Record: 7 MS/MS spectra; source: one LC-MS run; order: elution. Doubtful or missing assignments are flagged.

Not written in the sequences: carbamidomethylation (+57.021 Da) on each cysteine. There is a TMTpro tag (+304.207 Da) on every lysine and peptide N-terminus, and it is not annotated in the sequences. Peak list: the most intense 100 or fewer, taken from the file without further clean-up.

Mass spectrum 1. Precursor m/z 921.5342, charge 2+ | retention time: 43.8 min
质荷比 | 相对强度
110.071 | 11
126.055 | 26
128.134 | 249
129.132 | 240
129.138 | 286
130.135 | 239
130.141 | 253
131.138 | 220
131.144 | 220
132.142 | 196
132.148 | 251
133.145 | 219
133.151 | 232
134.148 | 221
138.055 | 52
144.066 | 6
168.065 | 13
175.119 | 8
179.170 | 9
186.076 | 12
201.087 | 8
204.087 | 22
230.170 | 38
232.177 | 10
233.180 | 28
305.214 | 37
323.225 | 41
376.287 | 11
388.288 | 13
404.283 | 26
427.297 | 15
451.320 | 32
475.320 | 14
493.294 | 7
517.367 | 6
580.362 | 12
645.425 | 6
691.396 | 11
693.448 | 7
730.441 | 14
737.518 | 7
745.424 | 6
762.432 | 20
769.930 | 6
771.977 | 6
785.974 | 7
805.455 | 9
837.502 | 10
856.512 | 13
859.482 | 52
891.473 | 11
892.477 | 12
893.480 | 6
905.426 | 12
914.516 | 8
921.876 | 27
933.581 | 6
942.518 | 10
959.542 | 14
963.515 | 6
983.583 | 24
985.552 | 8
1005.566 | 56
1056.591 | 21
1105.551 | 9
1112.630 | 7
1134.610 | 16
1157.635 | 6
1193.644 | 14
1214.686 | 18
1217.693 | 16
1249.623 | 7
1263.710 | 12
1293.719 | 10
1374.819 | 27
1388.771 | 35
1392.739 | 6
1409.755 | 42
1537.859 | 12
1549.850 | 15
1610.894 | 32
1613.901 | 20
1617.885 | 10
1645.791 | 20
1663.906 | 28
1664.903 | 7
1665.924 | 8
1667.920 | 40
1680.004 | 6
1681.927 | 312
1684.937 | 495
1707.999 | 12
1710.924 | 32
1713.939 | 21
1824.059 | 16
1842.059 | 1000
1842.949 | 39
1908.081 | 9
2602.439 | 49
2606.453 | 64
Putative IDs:
1. KMDELGSK with a sodium ion in place of a proton (+21.982 Da) (unlocalised) 0.25
Interpreted peaks: [(128.134, "reporter ion"), (129.132, "reporter ion"), (129.138, "reporter ion"), (130.135, "reporter ion"), (130.141, "reporter ion"), (131.138, "reporter ion"), (131.144, "reporter ion"), (132.142, "reporter ion"), (132.148, "reporter ion"), (133.145, "reporter ion"), (133.151, "reporter ion"), (134.148, "reporter ion"), (305.214, "cleaved tag"), (451.320, "y1"), (737.518, "b1"), (859.482, "y5"), (983.583, "b3"), (1105.551, "y7"), (1134.610, "b4"), (1842.059, "precursor")]

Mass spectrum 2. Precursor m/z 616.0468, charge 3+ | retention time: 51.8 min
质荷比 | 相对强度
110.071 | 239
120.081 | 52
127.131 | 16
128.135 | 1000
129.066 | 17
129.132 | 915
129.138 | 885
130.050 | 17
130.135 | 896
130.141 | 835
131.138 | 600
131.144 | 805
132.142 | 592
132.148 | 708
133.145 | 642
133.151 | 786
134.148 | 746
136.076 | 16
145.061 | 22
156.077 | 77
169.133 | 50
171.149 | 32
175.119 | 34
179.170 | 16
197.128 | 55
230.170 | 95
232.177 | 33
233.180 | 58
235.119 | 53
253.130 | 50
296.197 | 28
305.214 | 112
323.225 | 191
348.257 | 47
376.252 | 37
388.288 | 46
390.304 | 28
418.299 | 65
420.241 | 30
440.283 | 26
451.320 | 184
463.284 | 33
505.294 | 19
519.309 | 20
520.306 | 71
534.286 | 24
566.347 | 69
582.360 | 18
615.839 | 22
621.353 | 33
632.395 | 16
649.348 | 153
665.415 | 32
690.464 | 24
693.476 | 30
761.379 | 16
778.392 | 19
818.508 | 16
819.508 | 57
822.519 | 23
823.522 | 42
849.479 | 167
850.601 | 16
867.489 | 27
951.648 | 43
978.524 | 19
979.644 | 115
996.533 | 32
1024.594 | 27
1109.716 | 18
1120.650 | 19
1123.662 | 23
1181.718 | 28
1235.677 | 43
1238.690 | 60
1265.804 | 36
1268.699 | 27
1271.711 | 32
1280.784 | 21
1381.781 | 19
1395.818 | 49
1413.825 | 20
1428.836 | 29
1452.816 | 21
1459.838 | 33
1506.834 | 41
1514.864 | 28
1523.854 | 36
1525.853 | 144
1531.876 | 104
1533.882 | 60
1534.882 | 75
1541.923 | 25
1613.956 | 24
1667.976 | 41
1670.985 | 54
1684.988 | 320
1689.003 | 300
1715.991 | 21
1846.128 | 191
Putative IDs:
1. IKEW(+15.99)VDK 0.90
Modifications: oxidation on W4 | Mass error: +0.2 ppm | Share of listed intensity explained: 75%
Interpreted peaks: [(127.131, "reporter ion"), (128.135, "reporter ion"), (129.132, "reporter ion"), (129.138, "reporter ion"), (130.135, "reporter ion"), (130.141, "reporter ion"), (131.138, "reporter ion"), (131.144, "reporter ion"), (132.142, "reporter ion"), (132.148, "reporter ion"), (133.145, "reporter ion"), (133.151, "reporter ion"), (134.148, "reporter ion"), (305.214, "cleaved tag"), (390.304, "a1"), (418.299, "b1"), (451.320, "y1"), (566.347, "y2"), (582.360, "b4-H2O 2+"), (665.415, "y3"), (849.479, "y4-H2O"), (850.601, "b2"), (867.489, "y4"), (951.648, "a3"), (978.524, "y5-H2O"), (979.644, "b3"), (996.533, "y5"), (1181.718, "b4"), (1280.784, "b5"), (1395.818, "b6"), (1428.836, "y6"), (1846.128, "precursor")]

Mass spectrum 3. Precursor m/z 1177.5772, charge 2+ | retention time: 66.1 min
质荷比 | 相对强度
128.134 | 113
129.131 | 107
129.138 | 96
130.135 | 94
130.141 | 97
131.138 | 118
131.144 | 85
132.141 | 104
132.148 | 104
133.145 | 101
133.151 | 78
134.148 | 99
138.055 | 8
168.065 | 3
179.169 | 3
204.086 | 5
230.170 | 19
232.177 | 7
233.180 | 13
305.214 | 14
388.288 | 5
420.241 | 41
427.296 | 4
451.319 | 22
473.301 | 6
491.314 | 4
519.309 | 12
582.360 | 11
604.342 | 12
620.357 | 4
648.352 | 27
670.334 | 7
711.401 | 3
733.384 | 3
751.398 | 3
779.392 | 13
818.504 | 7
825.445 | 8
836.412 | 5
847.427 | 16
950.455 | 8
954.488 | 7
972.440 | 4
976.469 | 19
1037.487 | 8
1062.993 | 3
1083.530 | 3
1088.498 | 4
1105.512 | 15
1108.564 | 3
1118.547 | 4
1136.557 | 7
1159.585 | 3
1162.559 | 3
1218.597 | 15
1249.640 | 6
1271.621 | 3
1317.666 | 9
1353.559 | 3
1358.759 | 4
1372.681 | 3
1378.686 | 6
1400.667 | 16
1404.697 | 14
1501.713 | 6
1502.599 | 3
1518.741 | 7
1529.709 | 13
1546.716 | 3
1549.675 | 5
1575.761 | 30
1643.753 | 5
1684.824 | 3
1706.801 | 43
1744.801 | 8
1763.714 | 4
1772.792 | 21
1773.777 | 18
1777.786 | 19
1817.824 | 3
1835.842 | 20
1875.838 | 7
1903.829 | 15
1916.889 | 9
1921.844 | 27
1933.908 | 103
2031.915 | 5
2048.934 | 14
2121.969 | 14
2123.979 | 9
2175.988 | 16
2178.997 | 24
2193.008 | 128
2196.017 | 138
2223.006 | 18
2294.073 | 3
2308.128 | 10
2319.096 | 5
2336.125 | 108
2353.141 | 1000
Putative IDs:
1. DVEMGNSVIEENEMK + a sodium ion in place of a proton (+21.982 Da) (site open) 0.90
Interpreted peaks: [(128.134, "reporter ion"), (129.131, "reporter ion"), (129.138, "reporter ion"), (130.135, "reporter ion"), (130.141, "reporter ion"), (131.138, "reporter ion"), (131.144, "reporter ion"), (132.141, "reporter ion"), (132.148, "reporter ion"), (133.145, "reporter ion"), (133.151, "reporter ion"), (134.148, "reporter ion"), (305.214, "cleaved tag"), (420.241, "b1"), (451.319, "y1"), (491.314, "a2"), (519.309, "b2"), (582.360, "y2"), (620.357, "a3"), (648.352, "b3"), (711.401, "y3"), (751.398, "a4"), (779.392, "b4"), (825.445, "y4"), (836.412, "b5"), (950.455, "b6"), (976.469, "y5"), (1037.487, "b7"), (1105.512, "y6"), (1108.564, "a8"), (1118.547, "b8-H2O"), (1136.557, "b8"), (1218.597, "y7"), (1249.640, "b9"), (1317.666, "y8"), (1378.686, "b10"), (1404.697, "y9"), (1501.713, "y10-NH3"), (1518.741, "y10"), (1529.709, "b11"), (1575.761, "y11"), (1643.753, "b12"), (1706.801, "y12"), (1744.801, "a13"), (1772.792, "b13"), (1817.824, "y13-H2O"), (1835.842, "y13"), (1875.838, "a14"), (1903.829, "b14"), (1916.889, "y14-H2O")]

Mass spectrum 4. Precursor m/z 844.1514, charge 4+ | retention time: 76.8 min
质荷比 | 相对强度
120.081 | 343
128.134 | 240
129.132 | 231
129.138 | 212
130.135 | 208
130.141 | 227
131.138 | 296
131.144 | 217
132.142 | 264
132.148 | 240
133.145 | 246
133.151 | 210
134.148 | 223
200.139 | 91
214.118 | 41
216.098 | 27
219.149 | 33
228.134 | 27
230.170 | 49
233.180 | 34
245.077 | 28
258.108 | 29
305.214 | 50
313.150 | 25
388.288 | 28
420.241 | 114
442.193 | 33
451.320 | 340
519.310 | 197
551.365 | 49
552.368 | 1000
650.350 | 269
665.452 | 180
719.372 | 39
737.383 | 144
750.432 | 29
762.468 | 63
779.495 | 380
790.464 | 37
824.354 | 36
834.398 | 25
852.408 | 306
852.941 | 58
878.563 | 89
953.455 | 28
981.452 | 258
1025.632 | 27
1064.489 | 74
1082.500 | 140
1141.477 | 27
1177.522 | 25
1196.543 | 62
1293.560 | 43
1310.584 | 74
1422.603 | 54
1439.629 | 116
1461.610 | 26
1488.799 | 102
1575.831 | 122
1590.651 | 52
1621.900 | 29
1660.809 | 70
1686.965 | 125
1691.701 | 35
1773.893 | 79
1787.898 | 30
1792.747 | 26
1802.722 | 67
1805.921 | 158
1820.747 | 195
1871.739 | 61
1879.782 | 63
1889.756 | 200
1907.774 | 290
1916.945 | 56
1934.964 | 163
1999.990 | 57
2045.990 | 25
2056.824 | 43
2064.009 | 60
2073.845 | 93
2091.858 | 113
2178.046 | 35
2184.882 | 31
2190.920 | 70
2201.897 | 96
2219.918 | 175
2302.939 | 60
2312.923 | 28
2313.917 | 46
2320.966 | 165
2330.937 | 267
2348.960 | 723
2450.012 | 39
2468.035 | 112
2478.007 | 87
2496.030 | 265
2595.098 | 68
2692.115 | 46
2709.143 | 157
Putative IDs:
1. DVMSDETNNEETESPSQEFVNITK + a sodium ion in place of a proton (+21.982 Da) (site open) 0.90
Interpreted peaks: [(120.081, "imm F"), (128.134, "reporter ion"), (129.132, "reporter ion"), (129.138, "reporter ion"), (130.135, "reporter ion"), (130.141, "reporter ion"), (131.138, "reporter ion"), (131.144, "reporter ion"), (132.142, "reporter ion"), (132.148, "reporter ion"), (133.145, "reporter ion"), (133.151, "reporter ion"), (134.148, "reporter ion"), (200.139, "int NI-CO"), (214.118, "int VN"), (216.098, "int TN"), (228.134, "int NI"), (245.077, "int DE"), (258.108, "int QE"), (305.214, "cleaved tag"), (313.150, "int PSQ"), (420.241, "b1"), (442.193, "int PSQE"), (451.320, "y1"), (519.310, "b2"), (552.368, "y2"), (650.350, "b3"), (665.452, "y3"), (719.372, "b4-H2O"), (737.383, "b4"), (762.468, "y4-NH3"), (779.495, "y4"), (834.398, "b5-H2O"), (852.408, "b5"), (878.563, "y5"), (953.455, "a6"), (981.452, "b6"), (1025.632, "y6"), (1064.489, "b7-H2O"), (1082.500, "b7"), (1196.543, "b8"), (1293.560, "b9-NH3"), (1310.584, "b9"), (1422.603, "b10-NH3"), (1439.629, "b10"), (1590.651, "b11"), (1691.701, "b12"), (1792.747, "a13"), (1802.722, "b13-H2O"), (1820.747, "b13"), (1879.782, "a14"), (1889.756, "b14-H2O"), (1907.774, "b14"), (1916.945, "y14-H2O"), (1934.964, "y14"), (2045.990, "y15-H2O"), (2064.009, "y15"), (2073.845, "b16-H2O"), (2091.858, "b16"), (2178.046, "y16"), (2201.897, "b17-H2O"), (2219.918, "b17"), (2320.966, "a18"), (2330.937, "b18-H2O"), (2348.960, "b18"), (2468.035, "a19"), (2478.007, "b19-H2O"), (2496.030, "b19"), (2595.098, "b20"), (2692.115, "b21-NH3"), (2709.143, "b21")]

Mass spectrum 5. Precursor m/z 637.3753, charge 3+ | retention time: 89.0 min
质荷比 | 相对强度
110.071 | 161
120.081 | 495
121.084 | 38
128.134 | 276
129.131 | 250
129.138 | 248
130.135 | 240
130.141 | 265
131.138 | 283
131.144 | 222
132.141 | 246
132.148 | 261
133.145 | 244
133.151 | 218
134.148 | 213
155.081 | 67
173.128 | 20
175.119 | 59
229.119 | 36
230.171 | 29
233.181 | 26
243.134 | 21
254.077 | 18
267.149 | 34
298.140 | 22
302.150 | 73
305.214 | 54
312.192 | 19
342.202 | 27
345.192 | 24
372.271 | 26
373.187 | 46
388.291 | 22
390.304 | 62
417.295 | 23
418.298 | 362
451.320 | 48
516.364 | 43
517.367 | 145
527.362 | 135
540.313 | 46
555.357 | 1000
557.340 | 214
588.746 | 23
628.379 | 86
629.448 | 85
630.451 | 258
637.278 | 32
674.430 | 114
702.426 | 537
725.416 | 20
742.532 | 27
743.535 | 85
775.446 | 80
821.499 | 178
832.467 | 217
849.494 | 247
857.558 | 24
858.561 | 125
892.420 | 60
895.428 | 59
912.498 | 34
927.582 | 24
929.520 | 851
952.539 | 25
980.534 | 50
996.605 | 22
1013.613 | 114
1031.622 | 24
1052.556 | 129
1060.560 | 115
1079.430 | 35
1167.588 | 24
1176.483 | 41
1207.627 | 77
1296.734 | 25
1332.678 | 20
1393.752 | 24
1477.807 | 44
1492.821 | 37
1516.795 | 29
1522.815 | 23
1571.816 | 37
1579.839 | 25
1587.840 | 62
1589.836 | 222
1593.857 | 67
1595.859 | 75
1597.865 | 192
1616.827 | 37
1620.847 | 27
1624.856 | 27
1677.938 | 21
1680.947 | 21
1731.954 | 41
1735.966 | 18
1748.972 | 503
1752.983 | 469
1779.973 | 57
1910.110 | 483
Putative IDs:
1. IVLLDSSLEYK and a sodium ion in place of a proton (+21.982 Da), position not fixed by the fragments 0.40
Interpreted peaks: [(128.134, "reporter ion"), (129.131, "reporter ion"), (129.138, "reporter ion"), (130.135, "reporter ion"), (130.141, "reporter ion"), (131.138, "reporter ion"), (131.144, "reporter ion"), (132.141, "reporter ion"), (132.148, "reporter ion"), (133.145, "reporter ion"), (133.151, "reporter ion"), (134.148, "reporter ion"), (305.214, "cleaved tag"), (390.304, "a1"), (418.298, "b1"), (451.320, "y1"), (517.367, "b2"), (630.451, "b3"), (743.535, "b4"), (858.561, "b5"), (927.582, "b6-H2O"), (1052.556, "y6"), (1167.588, "y7"), (1296.734, "b9"), (1393.752, "y9"), (1492.821, "y10"), (1910.110, "precursor")]

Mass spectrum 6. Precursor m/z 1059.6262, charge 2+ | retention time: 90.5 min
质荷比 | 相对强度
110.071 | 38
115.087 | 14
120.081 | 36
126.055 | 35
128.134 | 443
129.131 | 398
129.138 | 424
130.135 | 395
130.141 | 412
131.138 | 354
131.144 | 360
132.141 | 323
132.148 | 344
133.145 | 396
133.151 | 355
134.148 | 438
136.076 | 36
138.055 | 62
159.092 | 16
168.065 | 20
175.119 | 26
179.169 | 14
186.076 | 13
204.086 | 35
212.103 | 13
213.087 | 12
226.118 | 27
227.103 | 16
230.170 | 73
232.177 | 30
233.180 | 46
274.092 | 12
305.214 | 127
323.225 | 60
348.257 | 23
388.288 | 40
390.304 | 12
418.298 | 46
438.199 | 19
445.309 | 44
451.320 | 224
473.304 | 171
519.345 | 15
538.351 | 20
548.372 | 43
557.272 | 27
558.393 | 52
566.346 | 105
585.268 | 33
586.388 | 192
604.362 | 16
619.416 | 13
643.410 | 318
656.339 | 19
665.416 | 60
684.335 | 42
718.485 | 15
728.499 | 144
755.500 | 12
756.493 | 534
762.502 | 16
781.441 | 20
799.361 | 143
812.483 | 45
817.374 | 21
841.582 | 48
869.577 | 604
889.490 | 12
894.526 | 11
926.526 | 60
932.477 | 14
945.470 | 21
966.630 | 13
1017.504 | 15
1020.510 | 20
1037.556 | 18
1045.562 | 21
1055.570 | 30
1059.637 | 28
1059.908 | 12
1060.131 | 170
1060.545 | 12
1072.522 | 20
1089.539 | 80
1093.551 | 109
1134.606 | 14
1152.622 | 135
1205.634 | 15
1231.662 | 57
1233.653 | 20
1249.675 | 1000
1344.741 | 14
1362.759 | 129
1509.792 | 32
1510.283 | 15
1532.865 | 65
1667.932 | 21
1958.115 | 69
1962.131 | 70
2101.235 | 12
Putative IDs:
1. PALGILPPENFVDK 0.99
Modifications: only the fixed ones | Mass error: -0.2 ppm | Share of listed intensity explained: 83%
Interpreted peaks: [(120.081, "imm F"), (128.134, "reporter ion"), (129.131, "reporter ion"), (129.138, "reporter ion"), (130.135, "reporter ion"), (130.141, "reporter ion"), (131.138, "reporter ion"), (131.144, "reporter ion"), (132.141, "reporter ion"), (132.148, "reporter ion"), (133.145, "reporter ion"), (133.151, "reporter ion"), (134.148, "reporter ion"), (227.103, "int PE"), (305.214, "cleaved tag"), (438.199, "int PPEN"), (445.309, "a2"), (451.320, "y1"), (473.304, "b2"), (558.393, "a3"), (566.346, "y2"), (585.268, "int PPENF"), (586.388, "b3"), (643.410, "b4"), (665.416, "y3"), (684.335, "int PPENFV"), (728.499, "a5"), (756.493, "b5"), (812.483, "y4"), (841.582, "a6"), (869.577, "b6"), (926.526, "y5"), (966.630, "b7"), (1037.556, "y6-H2O"), (1055.570, "y6"), (1134.606, "y7-H2O"), (1152.622, "y7"), (1231.662, "y8-H2O"), (1249.675, "y8"), (1344.741, "y9-H2O"), (1362.759, "y9"), (1532.865, "y11"), (1667.932, "b13")]

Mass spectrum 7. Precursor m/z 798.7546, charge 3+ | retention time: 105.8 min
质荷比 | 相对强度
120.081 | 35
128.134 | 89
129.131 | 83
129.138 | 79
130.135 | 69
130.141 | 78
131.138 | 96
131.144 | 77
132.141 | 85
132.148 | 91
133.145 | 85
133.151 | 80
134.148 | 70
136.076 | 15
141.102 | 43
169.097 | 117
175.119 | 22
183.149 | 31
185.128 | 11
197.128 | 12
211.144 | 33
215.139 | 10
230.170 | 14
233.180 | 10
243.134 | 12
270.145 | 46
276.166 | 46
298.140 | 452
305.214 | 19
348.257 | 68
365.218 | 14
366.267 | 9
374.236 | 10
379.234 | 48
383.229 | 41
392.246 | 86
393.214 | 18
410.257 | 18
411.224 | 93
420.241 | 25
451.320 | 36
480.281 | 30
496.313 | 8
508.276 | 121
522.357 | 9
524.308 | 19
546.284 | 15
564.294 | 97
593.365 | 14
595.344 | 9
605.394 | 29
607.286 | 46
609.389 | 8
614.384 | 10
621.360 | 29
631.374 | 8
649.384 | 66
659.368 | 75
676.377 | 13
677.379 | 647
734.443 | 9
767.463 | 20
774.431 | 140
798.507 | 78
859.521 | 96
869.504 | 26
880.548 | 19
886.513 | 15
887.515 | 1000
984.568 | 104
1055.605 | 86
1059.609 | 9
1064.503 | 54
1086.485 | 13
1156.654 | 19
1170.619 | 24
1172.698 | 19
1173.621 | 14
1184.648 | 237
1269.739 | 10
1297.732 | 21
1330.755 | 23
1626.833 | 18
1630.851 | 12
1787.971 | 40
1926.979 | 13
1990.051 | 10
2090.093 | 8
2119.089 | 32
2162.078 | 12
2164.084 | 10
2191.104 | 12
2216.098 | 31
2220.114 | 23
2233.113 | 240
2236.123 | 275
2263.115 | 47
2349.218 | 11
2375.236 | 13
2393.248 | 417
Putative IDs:
1. YSVLLVLTDGVVSDMAETR + a sodium ion in place of a proton (+21.982 Da) (site open) 0.40
Interpreted peaks: [(128.134, "reporter ion"), (129.131, "reporter ion"), (129.138, "reporter ion"), (130.135, "reporter ion"), (130.141, "reporter ion"), (131.138, "reporter ion"), (131.144, "reporter ion"), (132.141, "reporter ion"), (132.148, "reporter ion"), (133.145, "reporter ion"), (133.151, "reporter ion"), (134.148, "reporter ion"), (136.076, "imm Y"), (175.119, "y1"), (276.166, "y2"), (305.214, "cleaved tag"), (607.286, "y5"), (767.463, "b4"), (880.548, "b5"), (1064.503, "y10"), (1330.755, "b9"), (1787.971, "b14"), (1926.979, "y18"), (1990.051, "b16"), (2119.089, "b17")]

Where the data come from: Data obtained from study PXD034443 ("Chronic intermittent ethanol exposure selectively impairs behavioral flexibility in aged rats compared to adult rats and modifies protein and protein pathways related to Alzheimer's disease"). The sample under study is from Rattus norvegicus. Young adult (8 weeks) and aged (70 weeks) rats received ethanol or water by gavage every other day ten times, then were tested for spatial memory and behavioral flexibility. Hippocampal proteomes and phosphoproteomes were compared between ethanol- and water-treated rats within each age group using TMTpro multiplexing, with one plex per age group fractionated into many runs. Sample details: material: hippocampus; time: aged (70 weeks old at start); tmt mix: ethanol gavage and water gavage rats; fraction: 11. The proteins were cleaved with trypsin. The instrument in this experiment was Q Exactive HF.